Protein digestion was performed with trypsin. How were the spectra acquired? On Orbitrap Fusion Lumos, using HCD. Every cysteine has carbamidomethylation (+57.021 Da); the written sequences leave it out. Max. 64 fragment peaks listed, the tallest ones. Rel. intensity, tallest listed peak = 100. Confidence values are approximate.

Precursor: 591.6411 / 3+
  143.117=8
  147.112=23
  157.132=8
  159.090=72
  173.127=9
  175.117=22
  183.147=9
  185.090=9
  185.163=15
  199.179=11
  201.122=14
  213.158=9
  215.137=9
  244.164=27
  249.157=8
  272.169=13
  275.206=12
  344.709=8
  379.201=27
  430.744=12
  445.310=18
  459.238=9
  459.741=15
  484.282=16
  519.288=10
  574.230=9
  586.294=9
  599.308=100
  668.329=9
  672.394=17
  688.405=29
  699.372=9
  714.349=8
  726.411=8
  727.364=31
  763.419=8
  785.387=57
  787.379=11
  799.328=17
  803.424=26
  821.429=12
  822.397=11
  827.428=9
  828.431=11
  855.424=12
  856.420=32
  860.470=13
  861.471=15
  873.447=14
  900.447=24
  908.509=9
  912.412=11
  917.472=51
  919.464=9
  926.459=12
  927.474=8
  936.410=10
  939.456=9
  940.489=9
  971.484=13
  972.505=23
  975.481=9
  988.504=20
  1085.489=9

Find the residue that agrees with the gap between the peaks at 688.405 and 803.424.
The match is aspartate (D): gap 115.019, residue mass 115.027.

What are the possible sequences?
RIVDDWANDGWGLKK
Chance of being right: 0.99

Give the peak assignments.
y1	147.112
W immonium	159.090
int(IV-CO)	185.163
int(IV)	213.158
y2	275.206
y6++	344.709
y4	445.310
y8++	459.238
b4	484.282
b5	599.308
y6	688.405
b6	785.387
y7	803.424
a7	828.431
b7	856.420
y8-NH3	900.447
y8	917.472
y9-NH3	971.484
y9	988.504
b9	1085.489

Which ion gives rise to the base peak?
You are looking at b5 at m/z 599.308, which corresponds to the first 5 residues (RIVDD), charge 1+.

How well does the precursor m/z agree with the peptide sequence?
The theoretical m/z is 591.6408, which gives an error of +0.5 ppm.

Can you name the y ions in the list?
y1, y2, y4, y6, y7, y8 and y9.

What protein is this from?
Calnexin (CANX, P27824), residues 445 to 459.